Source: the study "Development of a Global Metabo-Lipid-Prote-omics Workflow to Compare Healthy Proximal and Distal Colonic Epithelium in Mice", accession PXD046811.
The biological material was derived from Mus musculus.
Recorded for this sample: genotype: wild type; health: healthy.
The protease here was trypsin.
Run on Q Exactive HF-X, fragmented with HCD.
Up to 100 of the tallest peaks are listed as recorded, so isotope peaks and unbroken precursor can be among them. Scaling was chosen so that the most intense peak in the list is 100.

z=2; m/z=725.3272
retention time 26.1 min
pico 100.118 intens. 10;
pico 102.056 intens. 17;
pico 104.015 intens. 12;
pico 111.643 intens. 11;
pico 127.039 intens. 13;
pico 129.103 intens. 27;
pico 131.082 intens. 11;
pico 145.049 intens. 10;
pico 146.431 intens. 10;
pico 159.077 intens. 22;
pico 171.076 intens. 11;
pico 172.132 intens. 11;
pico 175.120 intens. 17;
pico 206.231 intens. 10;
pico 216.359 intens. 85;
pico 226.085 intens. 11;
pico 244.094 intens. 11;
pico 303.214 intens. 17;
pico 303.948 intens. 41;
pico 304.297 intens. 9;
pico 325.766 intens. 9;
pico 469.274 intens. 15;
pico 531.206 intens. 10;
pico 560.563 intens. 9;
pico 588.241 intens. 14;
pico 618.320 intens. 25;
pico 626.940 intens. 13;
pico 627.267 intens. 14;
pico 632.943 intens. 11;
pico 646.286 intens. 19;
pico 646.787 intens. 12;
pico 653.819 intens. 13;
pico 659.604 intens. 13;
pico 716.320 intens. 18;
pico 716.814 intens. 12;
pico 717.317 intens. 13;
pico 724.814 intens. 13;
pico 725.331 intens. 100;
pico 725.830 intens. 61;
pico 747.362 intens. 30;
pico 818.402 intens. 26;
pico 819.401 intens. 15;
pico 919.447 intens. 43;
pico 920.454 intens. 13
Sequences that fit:
1. SAENETAEGEEKR	near certain
Molecular formula: C56H92N18O27; Precursor error: +1.3 ppm; Share of listed intensity explained: 51%; Cleavages seen: 7 of 12; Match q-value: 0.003; From protein: Caldesmon 1 (Cald1, E9QA15); Residues: 141-153; Species: Mus musculus; Measured neutral mass: 1448.640 Da
Explained peaks:
725.331,prec(2+)
725.830,prec(2+) 13C
919.447,y8
747.362,y6
818.402,y7
618.320,y5
159.077,b2
646.286,y11(2+)
716.320,prec-H2O(2+)
175.120,y1
102.056,imm(E)
303.214,y2
819.401,y7 13C
920.454,y8 13C
646.787,y11(2+) 13C
131.082,a2
531.206,b5